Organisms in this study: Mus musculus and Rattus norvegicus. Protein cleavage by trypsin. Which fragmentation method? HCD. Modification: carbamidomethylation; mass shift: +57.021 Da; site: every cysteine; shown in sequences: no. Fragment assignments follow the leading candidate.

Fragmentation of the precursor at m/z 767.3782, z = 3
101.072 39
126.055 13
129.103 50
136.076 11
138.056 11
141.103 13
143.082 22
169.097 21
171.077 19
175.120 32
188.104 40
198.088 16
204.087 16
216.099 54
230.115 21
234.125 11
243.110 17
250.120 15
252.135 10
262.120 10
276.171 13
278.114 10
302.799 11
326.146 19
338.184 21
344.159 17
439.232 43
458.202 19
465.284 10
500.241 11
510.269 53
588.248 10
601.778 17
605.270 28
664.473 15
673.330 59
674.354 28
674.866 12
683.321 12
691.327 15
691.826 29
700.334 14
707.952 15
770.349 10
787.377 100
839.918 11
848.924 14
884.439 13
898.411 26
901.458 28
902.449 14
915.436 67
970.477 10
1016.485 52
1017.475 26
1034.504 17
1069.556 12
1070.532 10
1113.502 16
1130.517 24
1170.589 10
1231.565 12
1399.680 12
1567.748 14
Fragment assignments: 101.07 Q immonium; 136.08 Y immonium; 141.10 internal-PA-CO; 169.10 internal-PA; 175.12 y1; 188.10 a2; 198.09 b2-H2O; 216.10 b2; 230.12 internal-TQ; 234.13 internal-NF-CO; 243.11 internal-QN; 250.12 internal-NY-CO; 262.12 internal-NF; 276.17 internal-FK; 278.11 internal-NY; 326.15 b3-H2O; 338.18 y2; 344.16 b3; 439.23 y3; 458.20 b4; 510.27 y4; 588.25 b5-NH3; 605.27 b5; 673.33 y5; 691.33 y12-H2O^2; 691.83 y12-NH3^2; 700.33 y12^2; 770.35 y6-NH3; 787.38 y6; 839.92 y15-NH3^2; 884.44 b8-NH3; 898.41 y7-NH3; 901.46 b8; 915.44 y7; 970.48 y17-NH3^2; 1016.49 y8; 1034.50 y18-NH3^2; 1069.56 b10; 1113.50 y9-NH3; 1130.52 y9; 1170.59 b11; 1231.57 y10; 1399.68 y12; 1567.75 y14
Proposed peptides:
- NTQNFKPAPATNTQNYATYR 0.99
Mods: none
Molecular formula: C100H150N30O33
Monoisotopic mass: 2299.0982 Da
Precursor mass error: +6.3 ppm
Share of listed intensity explained: 76%
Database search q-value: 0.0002